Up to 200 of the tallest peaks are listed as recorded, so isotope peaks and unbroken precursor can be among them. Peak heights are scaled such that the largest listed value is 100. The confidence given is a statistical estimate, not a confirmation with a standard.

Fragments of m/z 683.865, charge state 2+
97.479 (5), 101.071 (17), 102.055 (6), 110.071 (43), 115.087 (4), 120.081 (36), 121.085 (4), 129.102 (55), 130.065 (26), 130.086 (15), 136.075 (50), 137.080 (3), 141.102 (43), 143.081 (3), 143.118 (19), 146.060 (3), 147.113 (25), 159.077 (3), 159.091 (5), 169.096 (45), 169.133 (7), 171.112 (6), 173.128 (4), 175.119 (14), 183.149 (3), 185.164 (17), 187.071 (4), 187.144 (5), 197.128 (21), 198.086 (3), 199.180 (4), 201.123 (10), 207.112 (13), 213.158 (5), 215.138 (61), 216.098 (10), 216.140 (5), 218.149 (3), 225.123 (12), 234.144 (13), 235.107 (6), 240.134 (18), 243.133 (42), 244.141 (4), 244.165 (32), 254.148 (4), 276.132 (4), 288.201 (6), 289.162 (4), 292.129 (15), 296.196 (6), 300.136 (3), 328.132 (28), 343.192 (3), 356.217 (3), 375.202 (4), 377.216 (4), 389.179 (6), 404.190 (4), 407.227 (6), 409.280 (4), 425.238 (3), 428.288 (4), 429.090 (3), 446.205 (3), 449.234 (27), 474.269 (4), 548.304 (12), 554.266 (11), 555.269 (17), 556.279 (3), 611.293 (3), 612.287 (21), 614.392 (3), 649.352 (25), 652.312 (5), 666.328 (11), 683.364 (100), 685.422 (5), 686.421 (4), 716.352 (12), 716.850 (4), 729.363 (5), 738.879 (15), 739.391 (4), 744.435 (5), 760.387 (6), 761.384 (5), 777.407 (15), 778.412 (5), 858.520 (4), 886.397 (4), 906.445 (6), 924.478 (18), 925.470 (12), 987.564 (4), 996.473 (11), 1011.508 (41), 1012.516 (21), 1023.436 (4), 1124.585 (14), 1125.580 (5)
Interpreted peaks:
Imm-Q	101.071
a1	102.055
Imm-F	120.081
Imm-F isotope	121.085
y1-H2O	129.102
y1-NH3	130.086
y1	147.113
a2	215.138
a2 isotope	216.140
b2-H2O	225.123
y2	234.144
b2	243.133
b3	356.217
b4-H2O	425.238
y4	449.234
y5	548.304
y6	649.352
y7-NH3	760.387
y7-NH3 isotope	761.384
y7	777.407
y7 isotope	778.412
y8	924.478
y9	1011.508
y9 isotope	1012.516
y10	1124.585
y10 isotope	1125.580
Rank 1: ELISFQTVSQSK
Match confidence: 0.99
Modified residues: none
Molecular formula: C60H99N15O21
Monoisotopic mass: 1365.7140 Da
Matched intensity: 37%
Bond coverage: 9 of 11
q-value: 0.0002
Protein's organism: Saccharomyces cerevisiae
Precursor neutral mass: 1365.715 Da

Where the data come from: The sample derives from Saccharomyces cerevisiae. Sample conditions: material: whole cell lysate, affinity pulldown eluate; medium: YPD; time: mid-exponential phase. Protein digestion was performed with trypsin. Data acquired on Q Exactive.